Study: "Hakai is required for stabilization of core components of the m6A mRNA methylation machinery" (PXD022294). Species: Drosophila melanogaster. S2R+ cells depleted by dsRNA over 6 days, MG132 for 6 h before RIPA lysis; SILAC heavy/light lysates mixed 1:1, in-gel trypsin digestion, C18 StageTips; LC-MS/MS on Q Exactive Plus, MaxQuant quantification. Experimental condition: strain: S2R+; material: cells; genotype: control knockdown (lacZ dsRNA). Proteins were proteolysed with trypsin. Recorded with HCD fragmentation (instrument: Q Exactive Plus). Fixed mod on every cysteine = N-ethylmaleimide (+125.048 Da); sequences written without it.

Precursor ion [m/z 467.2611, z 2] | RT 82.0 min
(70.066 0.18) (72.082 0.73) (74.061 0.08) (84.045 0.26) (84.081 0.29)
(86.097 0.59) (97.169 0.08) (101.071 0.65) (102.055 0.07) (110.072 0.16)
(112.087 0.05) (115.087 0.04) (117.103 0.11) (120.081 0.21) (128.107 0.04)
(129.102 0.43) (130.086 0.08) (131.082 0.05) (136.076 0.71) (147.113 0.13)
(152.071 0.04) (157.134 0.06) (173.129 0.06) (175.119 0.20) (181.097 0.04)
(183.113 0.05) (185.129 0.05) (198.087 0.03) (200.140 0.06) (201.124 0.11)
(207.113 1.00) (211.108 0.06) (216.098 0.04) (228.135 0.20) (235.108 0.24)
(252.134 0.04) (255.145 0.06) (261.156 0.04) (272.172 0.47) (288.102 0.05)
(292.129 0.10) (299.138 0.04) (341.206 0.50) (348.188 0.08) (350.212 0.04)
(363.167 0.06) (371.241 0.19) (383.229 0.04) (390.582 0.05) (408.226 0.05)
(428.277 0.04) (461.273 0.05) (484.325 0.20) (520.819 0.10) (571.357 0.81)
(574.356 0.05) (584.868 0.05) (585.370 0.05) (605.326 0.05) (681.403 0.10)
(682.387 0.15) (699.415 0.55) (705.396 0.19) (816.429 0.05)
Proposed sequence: AYQSLVPR (very high, 99%)
Modifications: none
Theoretical neutral mass: 932.5080 Da
Precursor error: -0.3 ppm
Cleavages seen: 6 of 7
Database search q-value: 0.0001
From protein: HECT-type E3 ubiquitin transferase (HUWE1, X2JF73)
Residues: 2274-2281
Taxon: Drosophila melanogaster
Measured neutral mass: 932.508 Da
Order not shown by the fragments: A1-Y2
Peak annotations: [(207.113, "a2"), (571.357, "y5"), (72.082, "imm(V)"), (136.076, "imm(Y)"), (101.071, "imm(Q)"), (86.097, "imm(L/I)"), (699.415, "y6"), (341.206, "y6-H2O++"), (272.172, "y2"), (84.045, "imm(Q-NH3)"), (235.108, "b2"), (175.119, "y1"), (484.325, "y4"), (371.241, "y3"), (70.066, "imm(P)"), (682.387, "y6-NH3"), (201.124, "SL internal"), (292.129, "YQ internal"), (681.403, "y6-H2O"), (255.145, "y2-NH3"), (173.129, "SL-CO internal"), (363.167, "b3"), (112.087, "imm(R-NH3)"), (183.113, "SL-H2O internal"), (216.098, "QS internal"), (350.212, "y6++"), (198.087, "QS-H2O internal")]